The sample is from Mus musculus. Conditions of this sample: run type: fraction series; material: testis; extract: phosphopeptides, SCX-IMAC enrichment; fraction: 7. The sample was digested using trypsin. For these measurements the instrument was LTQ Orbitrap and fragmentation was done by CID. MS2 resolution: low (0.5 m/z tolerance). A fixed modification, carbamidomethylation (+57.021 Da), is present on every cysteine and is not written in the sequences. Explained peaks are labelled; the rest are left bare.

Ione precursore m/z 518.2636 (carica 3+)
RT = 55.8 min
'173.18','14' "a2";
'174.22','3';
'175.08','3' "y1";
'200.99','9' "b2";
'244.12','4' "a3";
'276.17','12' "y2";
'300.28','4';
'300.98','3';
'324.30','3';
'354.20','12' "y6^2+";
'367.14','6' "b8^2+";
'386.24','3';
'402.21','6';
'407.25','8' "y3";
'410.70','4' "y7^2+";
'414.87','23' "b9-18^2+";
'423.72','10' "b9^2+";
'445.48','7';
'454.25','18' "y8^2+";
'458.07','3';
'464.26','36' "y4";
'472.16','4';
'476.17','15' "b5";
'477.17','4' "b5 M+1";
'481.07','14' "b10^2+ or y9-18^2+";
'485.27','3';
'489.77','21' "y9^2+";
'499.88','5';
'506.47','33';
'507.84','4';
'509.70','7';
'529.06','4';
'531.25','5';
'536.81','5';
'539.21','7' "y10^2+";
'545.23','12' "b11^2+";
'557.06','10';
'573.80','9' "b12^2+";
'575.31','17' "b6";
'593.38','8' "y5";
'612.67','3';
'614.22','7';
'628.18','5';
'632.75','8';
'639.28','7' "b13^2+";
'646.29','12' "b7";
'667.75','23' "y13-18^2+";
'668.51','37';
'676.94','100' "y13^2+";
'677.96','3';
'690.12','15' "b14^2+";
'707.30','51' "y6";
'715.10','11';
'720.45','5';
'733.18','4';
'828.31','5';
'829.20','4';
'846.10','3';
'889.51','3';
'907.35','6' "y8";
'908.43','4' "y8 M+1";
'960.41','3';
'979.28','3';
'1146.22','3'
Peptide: SIAGFVASINEGMTR
Confidence: 99%
Molecular formula: C66H109N19O22S
Precursor error: -1.6 ppm
Matched intensity: 69%
Cleavages seen: 11 of 14
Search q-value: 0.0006
Protein: Piwi-like protein 1 (Piwil1, Q9JMB7)
Position in protein: 644-658
Neutral mass: 1551.769 Da
Order taken from the database: S1-I2, A3-F5